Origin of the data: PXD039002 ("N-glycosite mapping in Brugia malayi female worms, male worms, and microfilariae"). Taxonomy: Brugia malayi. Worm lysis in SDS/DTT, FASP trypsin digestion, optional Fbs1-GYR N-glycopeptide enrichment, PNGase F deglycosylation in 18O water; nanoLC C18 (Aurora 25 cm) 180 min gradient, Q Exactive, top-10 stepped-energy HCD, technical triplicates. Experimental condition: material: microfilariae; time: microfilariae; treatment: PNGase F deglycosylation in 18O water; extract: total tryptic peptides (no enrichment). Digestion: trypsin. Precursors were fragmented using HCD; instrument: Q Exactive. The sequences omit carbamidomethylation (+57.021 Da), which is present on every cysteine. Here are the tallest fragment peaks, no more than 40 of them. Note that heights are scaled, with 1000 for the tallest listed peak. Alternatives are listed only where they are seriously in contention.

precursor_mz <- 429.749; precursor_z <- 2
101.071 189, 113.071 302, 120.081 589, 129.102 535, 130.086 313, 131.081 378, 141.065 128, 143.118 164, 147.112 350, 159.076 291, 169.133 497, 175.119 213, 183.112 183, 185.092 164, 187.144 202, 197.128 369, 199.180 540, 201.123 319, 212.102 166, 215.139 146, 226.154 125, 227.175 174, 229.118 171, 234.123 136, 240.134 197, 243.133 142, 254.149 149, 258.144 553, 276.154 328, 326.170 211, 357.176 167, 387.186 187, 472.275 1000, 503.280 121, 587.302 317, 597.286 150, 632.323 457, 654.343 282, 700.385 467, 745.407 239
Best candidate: ILEVQEK - 98%
Mods: none; Intensity explained: 36%; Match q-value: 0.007; Precursor neutral mass: 857.483 Da
Annotation: y1 (147.112) | y2 (276.154) | y4 (503.280) | y5 (632.323) | y6 (745.407) | b2 (227.175) | y1-H2O (129.102) | y1-NH3 (130.086) | y2-H2O (258.144) | y3-NH3 (387.186) | a2 (199.180) | internal EVQ (357.176) | immonium Q (101.071)